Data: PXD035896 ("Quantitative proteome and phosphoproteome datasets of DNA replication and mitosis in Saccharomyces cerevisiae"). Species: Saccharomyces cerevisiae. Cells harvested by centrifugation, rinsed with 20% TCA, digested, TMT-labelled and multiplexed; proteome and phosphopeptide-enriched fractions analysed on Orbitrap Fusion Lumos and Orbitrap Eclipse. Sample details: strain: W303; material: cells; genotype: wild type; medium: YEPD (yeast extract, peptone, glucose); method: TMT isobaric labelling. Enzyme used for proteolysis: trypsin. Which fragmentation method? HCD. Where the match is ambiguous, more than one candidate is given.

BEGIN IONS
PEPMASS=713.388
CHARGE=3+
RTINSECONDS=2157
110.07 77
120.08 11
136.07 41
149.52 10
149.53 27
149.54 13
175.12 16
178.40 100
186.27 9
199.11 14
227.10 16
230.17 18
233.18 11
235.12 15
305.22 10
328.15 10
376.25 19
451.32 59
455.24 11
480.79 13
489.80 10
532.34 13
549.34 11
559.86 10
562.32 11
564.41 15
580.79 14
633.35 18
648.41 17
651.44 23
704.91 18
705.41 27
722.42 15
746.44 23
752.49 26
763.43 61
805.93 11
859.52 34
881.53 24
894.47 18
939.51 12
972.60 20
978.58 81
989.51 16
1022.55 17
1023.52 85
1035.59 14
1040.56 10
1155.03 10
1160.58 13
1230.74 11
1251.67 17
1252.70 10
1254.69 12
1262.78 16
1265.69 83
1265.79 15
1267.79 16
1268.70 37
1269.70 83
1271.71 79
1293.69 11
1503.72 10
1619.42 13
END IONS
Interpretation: [TMTpro]-PFVDMEHPETSIK[TMTpro]
Conf.: near certain
Alternative assignments: none in contention
Modifications: a TMTpro tag on the N-terminus and a TMTpro tag on K13
Molecular formula: C84[13C]14H154N18[15N]4O28S
Theoretical neutral mass: 2137.1375 Da
Explained intensity: 36%
Cleavages seen: 11 of 12
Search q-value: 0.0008
Protein: Proliferating cell nuclear antigen (POL30, P15873)
Protein positions: 184-196
Neutral mass: 2137.142 Da
Order not fixed by the main ion series: P1-F2
Interpreted peaks: [(110.07, "immonium H"), (120.08, "immonium F"), (305.22, "cleaved tag"), (328.15, "int. PET"), (451.32, "y(1)"), (480.79, "y(6)-H2O^2"), (489.80, "y(6)^2"), (549.34, "b(2)"), (564.41, "y(2)"), (580.79, "b(7)^2"), (648.41, "b(3)"), (651.44, "y(3)"), (752.49, "y(4)"), (763.43, "b(4)"), (881.53, "y(5)"), (894.47, "b(5)"), (978.58, "y(6)"), (1023.52, "b(6)"), (1160.58, "b(7)")]